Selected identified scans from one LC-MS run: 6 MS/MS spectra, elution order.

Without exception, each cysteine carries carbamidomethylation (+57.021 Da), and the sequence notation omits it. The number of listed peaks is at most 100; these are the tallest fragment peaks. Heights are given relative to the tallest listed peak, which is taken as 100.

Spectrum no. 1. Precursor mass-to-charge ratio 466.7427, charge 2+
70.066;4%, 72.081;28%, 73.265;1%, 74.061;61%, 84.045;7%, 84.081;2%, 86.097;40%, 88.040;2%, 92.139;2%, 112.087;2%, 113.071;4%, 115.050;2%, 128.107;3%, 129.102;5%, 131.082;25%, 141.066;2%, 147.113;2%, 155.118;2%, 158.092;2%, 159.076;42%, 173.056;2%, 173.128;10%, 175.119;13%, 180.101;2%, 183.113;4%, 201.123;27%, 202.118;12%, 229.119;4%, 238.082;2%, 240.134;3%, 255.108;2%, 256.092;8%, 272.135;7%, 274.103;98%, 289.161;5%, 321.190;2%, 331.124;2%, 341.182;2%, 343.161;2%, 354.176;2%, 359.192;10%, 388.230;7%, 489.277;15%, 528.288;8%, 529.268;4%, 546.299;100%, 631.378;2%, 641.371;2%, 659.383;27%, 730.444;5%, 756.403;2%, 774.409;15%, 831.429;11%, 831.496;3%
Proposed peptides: {"TGDIGTVNR": "high, 99%"}
Bonds covered: 8 of 8
Protein match: Phenylacetate--CoA ligase (Cthe_2792, A3DJ62)
Organism: Acetivibrio thermocellus
Identified fragments:
* 72.081 = imm(V)
* 74.061 = a1
* 86.097 = imm(L/I)
* 88.040 = imm(D)
* 112.087 = imm(R-NH3)
* 131.082 = a2
* 141.066 = b2-H2O
* 158.092 = y1-NH3
* 159.076 = b2
* 173.056 = internal GD
* 173.128 = internal TV-CO
* 175.119 = y1
* 183.113 = internal TV-H2O
* 201.123 = internal TV
* 229.119 = internal DI
* 256.092 = b3-H2O
* 272.135 = y2-NH3
* 274.103 = b3
* 289.161 = y2
* 321.190 = y6-H2O++
* 343.161 = internal GDIG
* 388.230 = y3
* 489.277 = y4
* 528.288 = y5-H2O
* 529.268 = y5-NH3
* 546.299 = y5
* 641.371 = y6-H2O
* 659.383 = y6
* 756.403 = y7-H2O
* 774.409 = y7
* 831.429 = y8

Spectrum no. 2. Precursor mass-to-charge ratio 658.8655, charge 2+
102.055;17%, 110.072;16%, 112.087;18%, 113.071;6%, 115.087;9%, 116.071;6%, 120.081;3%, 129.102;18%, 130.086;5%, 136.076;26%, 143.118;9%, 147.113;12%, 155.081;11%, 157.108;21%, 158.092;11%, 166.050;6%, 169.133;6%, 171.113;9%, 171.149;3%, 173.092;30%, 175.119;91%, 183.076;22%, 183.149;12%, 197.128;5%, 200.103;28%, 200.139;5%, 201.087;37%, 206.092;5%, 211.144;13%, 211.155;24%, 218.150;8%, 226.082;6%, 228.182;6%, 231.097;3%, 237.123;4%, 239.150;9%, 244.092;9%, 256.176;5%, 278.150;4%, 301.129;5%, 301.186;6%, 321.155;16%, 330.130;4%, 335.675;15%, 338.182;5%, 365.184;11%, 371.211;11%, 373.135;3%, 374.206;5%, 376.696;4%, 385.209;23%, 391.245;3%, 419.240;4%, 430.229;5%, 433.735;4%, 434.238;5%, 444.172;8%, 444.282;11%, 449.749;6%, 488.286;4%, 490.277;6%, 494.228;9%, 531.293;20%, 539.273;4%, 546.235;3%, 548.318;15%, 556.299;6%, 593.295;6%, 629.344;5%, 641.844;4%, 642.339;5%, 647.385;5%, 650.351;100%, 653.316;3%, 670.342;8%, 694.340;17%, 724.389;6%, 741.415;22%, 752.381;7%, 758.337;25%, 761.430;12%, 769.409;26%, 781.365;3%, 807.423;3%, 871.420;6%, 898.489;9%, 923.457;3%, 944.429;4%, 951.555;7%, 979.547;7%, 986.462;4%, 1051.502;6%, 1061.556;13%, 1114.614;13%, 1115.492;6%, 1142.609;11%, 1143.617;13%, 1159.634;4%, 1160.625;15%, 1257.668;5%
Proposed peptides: {"RVYHNVPLYR": "high, 99%"}
Bonds covered: 9 of 9
Protein match: Phenylacetate-coenzyme A ligase (Cthe_0615, A3DD21)
Organism: Acetivibrio thermocellus
Identified fragments:
* 110.072 = imm(H)
* 112.087 = imm(R-NH3)
* 136.076 = imm(Y)
* 157.108 = y1-H2O
* 158.092 = y1-NH3
* 169.133 = internal VP-CO
* 175.119 = y1
* 183.149 = internal PL-CO
* 197.128 = internal VP
* 211.144 = internal PL
* 228.182 = a2
* 239.150 = b2-NH3
* 256.176 = b2
* 301.129 = internal YH
* 321.155 = y2-NH3
* 335.675 = b5++
* 338.182 = y2
* 374.206 = internal PLY
* 376.696 = b6-NH3++
* 385.209 = b6++
* 391.245 = a3
* 419.240 = b3
* 433.735 = b7++
* 434.238 = y3-NH3
* 449.749 = y7++
* 490.277 = b8++
* 531.293 = y4-NH3
* 539.273 = b4-NH3
* 548.318 = y4
* 556.299 = b4
* 647.385 = y5
* 650.351 = precursor-NH3++
* 653.316 = b5-NH3
* 670.342 = b5
* 741.415 = a6
* 752.381 = b6-NH3
* 761.430 = y6
* 769.409 = b6
* 898.489 = y7
* 951.555 = a8
* 979.547 = b8
* 1061.556 = y8
* 1114.614 = a9
* 1142.609 = b9
* 1143.617 = b9 13C
* 1160.625 = y9

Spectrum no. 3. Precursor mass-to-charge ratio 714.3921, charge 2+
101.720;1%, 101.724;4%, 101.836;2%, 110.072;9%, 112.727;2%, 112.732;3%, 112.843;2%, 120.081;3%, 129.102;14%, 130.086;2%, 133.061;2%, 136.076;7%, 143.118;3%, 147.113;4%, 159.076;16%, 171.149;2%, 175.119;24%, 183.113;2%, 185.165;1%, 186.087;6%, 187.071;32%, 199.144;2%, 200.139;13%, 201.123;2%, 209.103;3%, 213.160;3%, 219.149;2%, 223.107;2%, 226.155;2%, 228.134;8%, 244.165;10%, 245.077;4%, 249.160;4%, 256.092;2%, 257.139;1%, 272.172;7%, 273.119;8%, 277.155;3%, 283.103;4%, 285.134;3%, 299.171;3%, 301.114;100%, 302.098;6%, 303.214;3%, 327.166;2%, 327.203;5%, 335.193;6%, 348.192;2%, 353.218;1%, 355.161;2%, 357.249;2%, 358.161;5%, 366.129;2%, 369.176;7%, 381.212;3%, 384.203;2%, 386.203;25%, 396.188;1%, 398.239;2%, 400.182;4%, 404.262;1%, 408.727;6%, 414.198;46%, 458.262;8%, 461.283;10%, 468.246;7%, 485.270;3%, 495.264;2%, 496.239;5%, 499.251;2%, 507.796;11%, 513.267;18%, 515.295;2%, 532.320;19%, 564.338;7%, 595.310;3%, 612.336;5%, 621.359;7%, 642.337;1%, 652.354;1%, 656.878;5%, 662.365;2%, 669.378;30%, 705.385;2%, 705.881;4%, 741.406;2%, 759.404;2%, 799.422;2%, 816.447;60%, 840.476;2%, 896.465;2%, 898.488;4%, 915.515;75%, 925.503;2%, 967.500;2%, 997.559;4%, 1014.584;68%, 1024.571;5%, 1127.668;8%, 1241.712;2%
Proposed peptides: {"DANIVVFHAGTKR": "high, 99%"}
Bonds covered: 12 of 12
Protein match: Phosphoribosylamine--glycine ligase (purD, A3DEU8)
Organism: Acetivibrio thermocellus
Identified fragments:
* 110.072 = imm(H)
* 120.081 = imm(F)
* 159.076 = a2
* 171.149 = internal VV-CO
* 175.119 = y1
* 185.165 = internal IV-CO
* 186.087 = internal AN
* 187.071 = b2
* 199.144 = internal VV
* 200.139 = internal NI-CO
* 209.103 = internal HA
* 213.160 = internal IV
* 228.134 = internal NI
* 257.139 = internal FH-CO
* 273.119 = a3
* 283.103 = b3-H2O
* 285.134 = internal FH
* 299.171 = internal ANI
* 301.114 = b3
* 303.214 = y2
* 327.203 = internal NIV
* 335.193 = y6++
* 384.203 = internal VFH
* 386.203 = a4
* 396.188 = b4-H2O
* 398.239 = internal ANIV
* 404.262 = y3
* 408.727 = y7++
* 414.198 = b4
* 458.262 = y8++
* 461.283 = y4
* 485.270 = a5
* 496.239 = b5-NH3
* 507.796 = y9++
* 513.267 = b5
* 515.295 = y5-NH3
* 532.320 = y5
* 564.338 = y10++
* 595.310 = b6-NH3
* 612.336 = b6
* 621.359 = y11++
* 652.354 = y6-NH3
* 656.878 = y12++
* 669.378 = y6
* 705.385 = precursor-H2O++
* 705.881 = precursor-NH3++
* 759.404 = b7
* 799.422 = y7-NH3
* 816.447 = y7
* 896.465 = b8
* 898.488 = y8-NH3
* 915.515 = y8
* 967.500 = b9
* 997.559 = y9-NH3
* 1014.584 = y9
* 1127.668 = y10
* 1241.712 = y11

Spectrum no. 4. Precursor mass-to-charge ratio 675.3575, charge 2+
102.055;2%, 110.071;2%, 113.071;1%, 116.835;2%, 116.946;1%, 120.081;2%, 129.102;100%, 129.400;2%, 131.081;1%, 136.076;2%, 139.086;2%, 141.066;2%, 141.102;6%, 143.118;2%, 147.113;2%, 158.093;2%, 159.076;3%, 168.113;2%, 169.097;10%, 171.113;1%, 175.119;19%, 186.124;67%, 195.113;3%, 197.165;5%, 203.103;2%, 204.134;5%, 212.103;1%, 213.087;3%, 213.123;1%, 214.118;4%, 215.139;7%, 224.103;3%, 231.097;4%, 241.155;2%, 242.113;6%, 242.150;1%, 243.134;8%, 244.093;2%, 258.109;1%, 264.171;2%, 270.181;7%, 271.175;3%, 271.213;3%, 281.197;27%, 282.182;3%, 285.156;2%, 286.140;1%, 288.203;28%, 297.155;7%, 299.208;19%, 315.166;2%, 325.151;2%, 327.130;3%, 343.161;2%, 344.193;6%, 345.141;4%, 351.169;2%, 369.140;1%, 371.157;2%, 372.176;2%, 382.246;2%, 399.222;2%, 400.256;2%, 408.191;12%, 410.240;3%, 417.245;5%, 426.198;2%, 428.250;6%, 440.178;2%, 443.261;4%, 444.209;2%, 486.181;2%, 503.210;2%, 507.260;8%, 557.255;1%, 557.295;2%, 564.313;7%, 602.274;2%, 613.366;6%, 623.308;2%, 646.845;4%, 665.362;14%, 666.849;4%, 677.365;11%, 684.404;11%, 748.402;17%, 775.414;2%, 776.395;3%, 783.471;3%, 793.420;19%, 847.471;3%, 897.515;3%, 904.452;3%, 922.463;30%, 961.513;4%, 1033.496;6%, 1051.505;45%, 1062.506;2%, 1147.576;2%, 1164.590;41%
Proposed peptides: {"GKLEEQTFEIR": "high, 99%"}
Bonds covered: 10 of 10
Protein match: Succinyl-diaminopimelate desuccinylase (COPRO5265_1515, B5Y693)
Organism: Coprothermobacter proteolyticus
Identified fragments:
* 102.055 = imm(E)
* 120.081 = imm(F)
* 158.093 = y1-NH3
* 168.113 = b2-H2O
* 169.097 = b2-NH3
* 175.119 = y1
* 186.124 = b2
* 215.139 = internal LE-CO
* 243.134 = internal LE
* 258.109 = internal EQ
* 271.175 = y2-NH3
* 271.213 = a3
* 281.197 = b3-H2O
* 282.182 = b3-NH3
* 288.203 = y2
* 299.208 = b3
* 372.176 = internal LEE
* 400.256 = a4
* 410.240 = b4-H2O
* 417.245 = y3
* 428.250 = b4
* 557.295 = b5
* 564.313 = y4
* 646.845 = y10++
* 665.362 = y5
* 666.849 = precursor-NH3++
* 775.414 = y6-H2O
* 776.395 = y6-NH3
* 793.420 = y6
* 904.452 = y7-H2O
* 922.463 = y7
* 1033.496 = y8-H2O
* 1051.505 = y8
* 1062.506 = b9
* 1164.590 = y9
Apparently also in the isolation window: ASTENVAGIVGM[Oxidation]GK (2+, m/z 675.34): y1 147.113, b2 159.076, y2 204.134, y3 351.169, y4 408.191, b5 503.210, y5 507.260, b6 602.274, y7 677.365, y8 748.402, y9 847.471, y10 961.513

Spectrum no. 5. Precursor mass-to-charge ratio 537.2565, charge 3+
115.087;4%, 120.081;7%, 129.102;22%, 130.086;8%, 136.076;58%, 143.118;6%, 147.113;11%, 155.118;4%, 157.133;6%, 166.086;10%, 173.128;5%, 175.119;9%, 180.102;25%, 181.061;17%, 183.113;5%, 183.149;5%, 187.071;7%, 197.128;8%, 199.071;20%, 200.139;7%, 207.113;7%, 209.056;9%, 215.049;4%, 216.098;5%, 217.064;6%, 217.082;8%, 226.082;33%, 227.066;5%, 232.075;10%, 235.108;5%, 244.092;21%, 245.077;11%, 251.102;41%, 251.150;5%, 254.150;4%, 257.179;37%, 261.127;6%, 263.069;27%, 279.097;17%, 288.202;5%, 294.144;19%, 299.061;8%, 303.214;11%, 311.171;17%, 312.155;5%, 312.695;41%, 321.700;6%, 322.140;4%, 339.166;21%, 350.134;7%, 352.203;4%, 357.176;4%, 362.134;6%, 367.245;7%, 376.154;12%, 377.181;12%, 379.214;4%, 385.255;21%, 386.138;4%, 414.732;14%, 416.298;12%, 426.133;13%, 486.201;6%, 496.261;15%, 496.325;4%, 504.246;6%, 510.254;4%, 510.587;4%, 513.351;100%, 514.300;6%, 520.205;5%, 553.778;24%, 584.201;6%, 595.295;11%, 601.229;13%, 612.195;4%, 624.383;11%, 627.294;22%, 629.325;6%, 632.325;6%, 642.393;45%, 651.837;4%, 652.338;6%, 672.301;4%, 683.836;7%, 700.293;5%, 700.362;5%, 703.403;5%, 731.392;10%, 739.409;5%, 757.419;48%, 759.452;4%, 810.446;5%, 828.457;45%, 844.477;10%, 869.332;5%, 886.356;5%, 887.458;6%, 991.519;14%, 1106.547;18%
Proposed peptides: {"ENLM[Oxidation]DYADEPLRK": "high, 99%"}
Bonds covered: 11 of 12
Protein match: Biotin and thiamin synthesis associated (Cthe_0654, A3DD60)
Organism: Acetivibrio thermocellus
Identified fragments:
* 129.102 = y1-H2O
* 130.086 = y1-NH3
* 136.076 = imm(Y)
* 147.113 = y1
* 187.071 = internal AD
* 200.139 = y3-NH3++
* 207.113 = internal YA-CO
* 216.098 = a2
* 217.082 = internal DE-CO
* 226.082 = b2-H2O
* 227.066 = b2-NH3
* 235.108 = internal YA
* 244.092 = b2
* 245.077 = internal DE
* 251.102 = internal DY-CO
* 257.179 = y4++
* 261.127 = internal LM[Oxidation]
* 263.069 = internal M[Oxidation]D
* 279.097 = internal DY
* 303.214 = y2
* 312.695 = y5-H2O++
* 321.700 = y5++
* 339.166 = b3-H2O
* 350.134 = internal DYA
* 357.176 = b3
* 367.245 = internal PLR
* 376.154 = internal LM[Oxidation]D
* 379.214 = y6++
* 414.732 = y7++
* 416.298 = y3
* 426.133 = internal M[Oxidation]DY
* 486.201 = b4-H2O
* 496.261 = y8++
* 496.325 = y4-NH3
* 513.351 = y4
* 553.778 = y9++
* 595.295 = y10-CH4SO++
* 601.229 = b5-H2O
* 624.383 = y5-H2O
* 627.294 = y10++
* 642.393 = y5
* 651.837 = y11-CH4SO++
* 652.338 = y11-CH4SO++ 13C
* 683.836 = y11++
* 739.409 = y6-H2O
* 757.419 = y6
* 810.446 = y7-H2O
* 828.457 = y7
* 991.519 = y8
* 1106.547 = y9

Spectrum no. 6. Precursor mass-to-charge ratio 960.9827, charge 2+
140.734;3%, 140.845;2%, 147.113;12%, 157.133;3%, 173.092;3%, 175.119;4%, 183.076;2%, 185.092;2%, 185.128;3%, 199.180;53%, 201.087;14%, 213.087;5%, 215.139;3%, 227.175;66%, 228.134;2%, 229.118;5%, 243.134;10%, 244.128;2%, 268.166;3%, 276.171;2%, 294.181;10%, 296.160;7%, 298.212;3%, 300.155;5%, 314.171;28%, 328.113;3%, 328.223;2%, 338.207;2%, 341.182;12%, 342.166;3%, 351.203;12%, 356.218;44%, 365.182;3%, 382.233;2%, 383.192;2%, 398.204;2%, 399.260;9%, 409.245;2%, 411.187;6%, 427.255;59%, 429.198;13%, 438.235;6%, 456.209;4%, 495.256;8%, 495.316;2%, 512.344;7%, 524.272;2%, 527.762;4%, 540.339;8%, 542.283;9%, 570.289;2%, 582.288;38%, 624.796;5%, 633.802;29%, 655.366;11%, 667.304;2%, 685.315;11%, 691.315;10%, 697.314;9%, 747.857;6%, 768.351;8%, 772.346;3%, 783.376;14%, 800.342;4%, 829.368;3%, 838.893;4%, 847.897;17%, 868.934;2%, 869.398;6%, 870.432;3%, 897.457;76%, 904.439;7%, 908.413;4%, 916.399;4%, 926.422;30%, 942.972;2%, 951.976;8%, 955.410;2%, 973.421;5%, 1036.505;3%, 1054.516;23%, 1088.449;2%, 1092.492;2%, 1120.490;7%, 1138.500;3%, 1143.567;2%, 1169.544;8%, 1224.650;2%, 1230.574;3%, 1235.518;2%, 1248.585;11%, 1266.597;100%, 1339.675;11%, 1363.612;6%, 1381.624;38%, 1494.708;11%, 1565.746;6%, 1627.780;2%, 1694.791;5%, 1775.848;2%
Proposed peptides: {"LLEAIDPDKGTADSGSGFK": "high, 99%"}
Bonds covered: 18 of 18
Protein match: YvlB/LiaX N-terminal domain-containing protein (Cthe_2130, A3DHA6)
Organism: Acetivibrio thermocellus
Identified fragments:
* 147.113 = y1
* 157.133 = internal AI-CO
* 173.092 = internal TA
* 183.076 = internal EA-H2O
* 185.092 = internal DP-CO
* 185.128 = internal AI
* 199.180 = a2
* 201.087 = internal EA
* 213.087 = internal DP
* 215.139 = internal LE-CO
* 227.175 = b2
* 229.118 = internal ID
* 243.134 = internal LE
* 244.128 = internal DK
* 276.171 = y2-H2O
* 294.181 = y2
* 296.160 = internal LEA-H2O
* 300.155 = internal AID
* 314.171 = internal LEA
* 328.113 = internal DPD
* 328.223 = a3
* 338.207 = b3-H2O
* 341.182 = internal PDK
* 351.203 = y3
* 356.218 = b3
* 398.204 = internal PDKG
* 399.260 = a4
* 409.245 = b4-H2O
* 427.255 = b4
* 429.198 = internal EAID
* 438.235 = y4
* 456.209 = internal DPDK
* 495.256 = y5
* 512.344 = a5
* 527.762 = y11++
* 540.339 = b5
* 570.289 = internal PDKGTA
* 582.288 = y6
* 624.796 = y13-H2O++
* 633.802 = y13++
* 655.366 = b6
* 691.315 = y14++
* 697.314 = y7
* 747.857 = y15++
* 768.351 = y8
* 783.376 = y16++
* 838.893 = y17-H2O++
* 847.897 = y17++
* 869.398 = y9
* 904.439 = y18++
* 908.413 = y10-H2O
* 926.422 = y10
* 951.976 = precursor-H2O++
* 1036.505 = y11-H2O
* 1054.516 = y11
* 1169.544 = y12
* 1224.650 = b12
* 1248.585 = y13-H2O
* 1266.597 = y13
* 1339.675 = b13
* 1363.612 = y14-H2O
* 1381.624 = y14
* 1494.708 = y15
* 1565.746 = y16
* 1627.780 = b17
* 1694.791 = y17

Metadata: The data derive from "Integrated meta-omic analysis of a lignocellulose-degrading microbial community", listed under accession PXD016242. A cellulose-degrading, methane-producing microbial consortium (SEM1b) enriched from a biogas reactor was grown on spruce cellulose and sampled over its life cycle at eight time points in triplicate flasks. Metaproteomics, with metatranscriptomics and metabolomics, was used to estimate absolute protein and RNA levels and protein-to-RNA ratios per population over time. The digesting enzyme was trypsin. Mass spectrometer: Q Exactive. Fragmentation method: HCD.